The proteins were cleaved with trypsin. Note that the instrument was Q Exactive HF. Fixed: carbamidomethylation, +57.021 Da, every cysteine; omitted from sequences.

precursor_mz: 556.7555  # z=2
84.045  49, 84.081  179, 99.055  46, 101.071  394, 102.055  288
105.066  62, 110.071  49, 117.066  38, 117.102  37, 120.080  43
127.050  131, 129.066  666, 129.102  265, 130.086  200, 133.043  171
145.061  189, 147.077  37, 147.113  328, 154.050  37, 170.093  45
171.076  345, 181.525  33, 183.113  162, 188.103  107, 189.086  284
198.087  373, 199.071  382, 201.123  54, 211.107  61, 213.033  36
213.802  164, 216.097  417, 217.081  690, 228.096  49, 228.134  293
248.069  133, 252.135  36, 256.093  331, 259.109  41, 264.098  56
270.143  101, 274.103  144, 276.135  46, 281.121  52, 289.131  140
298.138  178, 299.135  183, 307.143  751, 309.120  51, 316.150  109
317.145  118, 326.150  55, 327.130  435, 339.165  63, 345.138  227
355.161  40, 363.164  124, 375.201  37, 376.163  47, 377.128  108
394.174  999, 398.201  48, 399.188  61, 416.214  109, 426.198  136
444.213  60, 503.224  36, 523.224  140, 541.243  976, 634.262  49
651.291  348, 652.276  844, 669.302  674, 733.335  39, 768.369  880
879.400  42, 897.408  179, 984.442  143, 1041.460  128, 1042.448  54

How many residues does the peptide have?
It contains 10 residues.

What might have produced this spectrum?
AGSEVQFSCK
Conf.: firm
Other candidates: none close

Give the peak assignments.
147.113 = y1 +K, 307.143 = y2 +C, 394.174 = y3 +S, 541.243 = y4 +F, 669.302 = y5 +Q, 768.369 = y6 +V, 897.408 = y7 +E, 984.442 = y8 +S, 1041.460 = y9 +G, 129.066 = b2 +AG, 216.097 = b3 +S, 345.138 = b4 +E, 444.213 = b5 +V, 129.102 = y1-H2O, 130.086 = y1-NH3, 289.131 = y2-H2O, 376.163 = y3-H2O, 651.291 = y5-H2O, 652.276 = y5-NH3, 326.150 = y5-H2O++, 879.400 = y7-H2O, 198.087 = b3-H2O, 327.130 = b4-H2O, 426.198 = b5-H2O, 101.071 = a2, 188.103 = a3, 317.145 = a4, 416.214 = a5, 117.066 = int(GS-CO), 127.050 = int(GS-H2O), 145.061 = int(GS), 189.086 = int(SE-CO), 199.071 = int(SE-H2O), 217.081 = int(SE), 228.134 = int(VQ), 248.069 = int(SC), 256.093 = int(GSE-H2O), 274.103 = int(GSE), 276.135 = int(QF), 298.138 = int(SEV-H2O), 316.150 = int(SEV), 363.164 = int(QFS), 375.201 = int(VQF), 84.045 = E-H2O immonium, 84.081 = K-NH3 immonium, 102.055 = E immonium, 120.080 = F immonium, 133.043 = C(cam) immonium